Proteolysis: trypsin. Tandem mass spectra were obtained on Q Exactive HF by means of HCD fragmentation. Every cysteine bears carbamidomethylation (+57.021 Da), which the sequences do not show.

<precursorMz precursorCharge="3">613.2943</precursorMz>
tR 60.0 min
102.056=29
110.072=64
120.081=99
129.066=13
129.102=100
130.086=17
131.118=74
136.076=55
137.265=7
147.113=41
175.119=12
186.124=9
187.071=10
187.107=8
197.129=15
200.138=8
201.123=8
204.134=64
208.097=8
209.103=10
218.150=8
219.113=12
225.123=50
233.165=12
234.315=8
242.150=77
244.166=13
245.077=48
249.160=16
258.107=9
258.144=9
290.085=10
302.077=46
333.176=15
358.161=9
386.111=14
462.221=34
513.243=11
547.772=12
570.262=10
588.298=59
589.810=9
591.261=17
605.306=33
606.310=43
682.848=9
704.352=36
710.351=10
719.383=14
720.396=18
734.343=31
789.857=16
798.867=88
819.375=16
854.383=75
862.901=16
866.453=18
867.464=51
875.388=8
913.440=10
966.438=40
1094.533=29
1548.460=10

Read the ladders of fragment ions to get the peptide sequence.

Precursor: m/z 613.2943; charge: 3+; neutral mass: 1836.861 Da.

Series: y; read from: C-terminus; start: water plus a proton (19.018):
y1 147.113: +128.095 = K
y2 204.134: +57.021 = G
y3 333.176: +129.042 = E
y4 462.221: +129.045 = E
y5 591.261: +129.040 = E
y6 704.352: +113.091 = L/I
y7 819.375: +115.023 = D
y8 966.438: +147.063 = F
y9 1094.533: +128.095 = K
Whole peptide (MH+) minus the last y ion: 743.34 = an unresolved gap

Reading, N- to C-terminus: <gap 743.34>KFDLEEEGK (unresolved stretches are given as masses). I and L are not distinguished.

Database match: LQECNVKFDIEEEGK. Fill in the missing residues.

The gap of 743.34 is LQEC[+57.0215]NV, calculated 743.327.
Calculated mass 1836.856 Da; observed 1836.861 Da.

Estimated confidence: 99%
Labelled peaks:
mz,ion
147.11,y1
204.13,y2
333.18,y3
462.22,y4
591.26,y5
704.35,y6
819.38,y7
966.44,y8
1094.53,y9
547.77,y9 2+
734.34,y12 2+
798.87,y13 2+
862.90,y14 2+
242.15,b2
129.10,y1-H2O
130.09,y1-NH3
186.12,y2-H2O
187.11,y2-NH3
588.30,y10-H2O 2+
789.86,y13-H2O 2+
854.38,y14-NH3 2+
225.12,b2-NH3
187.07,int EG
258.11,int QE
358.16,int DIE
102.06,E immonium
120.08,F immonium